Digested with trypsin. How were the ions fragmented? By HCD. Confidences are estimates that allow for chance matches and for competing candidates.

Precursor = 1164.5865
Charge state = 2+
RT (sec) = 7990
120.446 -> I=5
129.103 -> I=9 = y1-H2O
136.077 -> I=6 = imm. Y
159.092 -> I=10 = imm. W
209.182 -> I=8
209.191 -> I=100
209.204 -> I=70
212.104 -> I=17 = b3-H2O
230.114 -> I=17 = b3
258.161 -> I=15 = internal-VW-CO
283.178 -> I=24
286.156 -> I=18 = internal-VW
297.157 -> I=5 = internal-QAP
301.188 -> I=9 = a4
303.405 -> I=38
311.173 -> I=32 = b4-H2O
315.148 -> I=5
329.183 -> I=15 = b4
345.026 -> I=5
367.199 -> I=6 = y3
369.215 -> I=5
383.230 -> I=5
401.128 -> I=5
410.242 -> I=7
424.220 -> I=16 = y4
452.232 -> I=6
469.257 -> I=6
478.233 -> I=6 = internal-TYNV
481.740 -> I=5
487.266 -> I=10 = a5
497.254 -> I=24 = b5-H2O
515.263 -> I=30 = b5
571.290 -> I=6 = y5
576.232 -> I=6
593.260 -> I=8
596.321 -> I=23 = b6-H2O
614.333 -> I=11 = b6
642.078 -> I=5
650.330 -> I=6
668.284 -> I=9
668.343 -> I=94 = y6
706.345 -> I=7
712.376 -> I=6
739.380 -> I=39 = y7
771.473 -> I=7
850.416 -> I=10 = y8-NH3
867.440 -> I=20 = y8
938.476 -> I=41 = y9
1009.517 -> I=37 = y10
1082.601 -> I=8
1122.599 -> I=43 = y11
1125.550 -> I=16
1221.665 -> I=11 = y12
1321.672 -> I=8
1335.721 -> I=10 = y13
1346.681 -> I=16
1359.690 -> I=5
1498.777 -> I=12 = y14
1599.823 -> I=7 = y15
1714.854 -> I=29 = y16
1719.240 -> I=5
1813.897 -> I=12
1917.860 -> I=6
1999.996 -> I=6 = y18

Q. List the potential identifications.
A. AGTVWVN[Deamidated]TYNVLAAQAPFGGYK - near certain, 99%

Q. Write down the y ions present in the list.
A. y3, y4, y5, y6, y7, y8, y9, y10, y11, y12, y13, y14, y15, y16 and y18.

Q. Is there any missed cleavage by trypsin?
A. Missed sites: 0.

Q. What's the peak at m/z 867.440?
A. Ion y8 is the peak at m/z 867.440: the last 8 residues (QAPFGGYK), charge 1+.

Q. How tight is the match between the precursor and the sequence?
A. Theoretical m/z = 1164.5866, thus error = -0.1 ppm.